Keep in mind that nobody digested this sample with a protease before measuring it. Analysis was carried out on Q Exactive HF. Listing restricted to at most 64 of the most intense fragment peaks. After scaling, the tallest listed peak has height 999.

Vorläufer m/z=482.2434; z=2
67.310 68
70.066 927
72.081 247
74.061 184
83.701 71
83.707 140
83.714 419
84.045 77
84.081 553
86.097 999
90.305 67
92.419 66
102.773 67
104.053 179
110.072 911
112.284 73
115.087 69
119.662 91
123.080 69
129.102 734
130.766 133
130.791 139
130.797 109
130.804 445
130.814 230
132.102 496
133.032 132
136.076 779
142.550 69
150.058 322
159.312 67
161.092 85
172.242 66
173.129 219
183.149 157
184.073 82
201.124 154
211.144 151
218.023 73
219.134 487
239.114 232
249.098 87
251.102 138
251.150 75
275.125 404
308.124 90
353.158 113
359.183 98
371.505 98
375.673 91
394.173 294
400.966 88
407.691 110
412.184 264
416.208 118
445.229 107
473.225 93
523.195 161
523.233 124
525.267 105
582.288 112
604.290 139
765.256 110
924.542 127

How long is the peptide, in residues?
Number of residues: 8.

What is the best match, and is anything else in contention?
HHHLGYSL
Confidence: 99%

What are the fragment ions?
y1 132.102; y2 219.134; b2 275.125; b3 412.184; b4 525.267; b5 582.288; y2-H2O 201.124; b3-H2O 394.173; b7-H2O++ 407.691; internal GYS 308.124; internal HHLG 445.229; L/I immonium 86.097; H immonium 110.072; Y immonium 136.076